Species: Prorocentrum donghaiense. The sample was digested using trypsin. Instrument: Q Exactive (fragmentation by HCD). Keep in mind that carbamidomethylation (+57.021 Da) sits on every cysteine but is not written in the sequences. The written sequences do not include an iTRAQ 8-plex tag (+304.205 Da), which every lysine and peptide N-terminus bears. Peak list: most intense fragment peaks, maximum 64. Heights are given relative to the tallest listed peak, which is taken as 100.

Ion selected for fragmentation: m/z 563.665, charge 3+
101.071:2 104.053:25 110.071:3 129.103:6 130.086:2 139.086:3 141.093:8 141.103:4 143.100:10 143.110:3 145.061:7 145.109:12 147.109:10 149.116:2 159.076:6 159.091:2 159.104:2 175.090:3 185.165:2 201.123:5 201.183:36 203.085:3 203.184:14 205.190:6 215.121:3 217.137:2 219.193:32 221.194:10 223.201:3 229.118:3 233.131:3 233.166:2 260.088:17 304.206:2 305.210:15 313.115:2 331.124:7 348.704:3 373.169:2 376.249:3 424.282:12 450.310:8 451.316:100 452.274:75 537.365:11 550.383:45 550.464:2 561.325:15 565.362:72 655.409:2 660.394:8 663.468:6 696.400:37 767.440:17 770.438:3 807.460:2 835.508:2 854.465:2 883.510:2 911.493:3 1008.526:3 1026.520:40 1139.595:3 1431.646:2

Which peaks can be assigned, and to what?
y1 +K at 451.316 | y2 +V at 550.383 | y3 +L at 663.468 | y5 +GD at 835.508 | b1 +F at 452.274 | b2 +I at 565.362 | b3 +M at 696.400 | b4 +A at 767.440 | b5 +S at 854.465 | b6 +G at 911.493 | b7 +D at 1026.520 | b8 +L at 1139.595 | a1 at 424.282 | a2 at 537.365 | internal SG at 145.061 | internal AS at 159.076 | internal MA-CO at 175.090 | internal DL-CO at 201.123 | internal MA at 203.085 | internal DL at 229.118 | internal SGD at 260.088 | internal ASGD at 331.124 | internal SGDL at 373.169 | imm. M at 104.053 | cleaved tag at 305.210

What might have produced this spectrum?
FIMASGDLVK, 0.99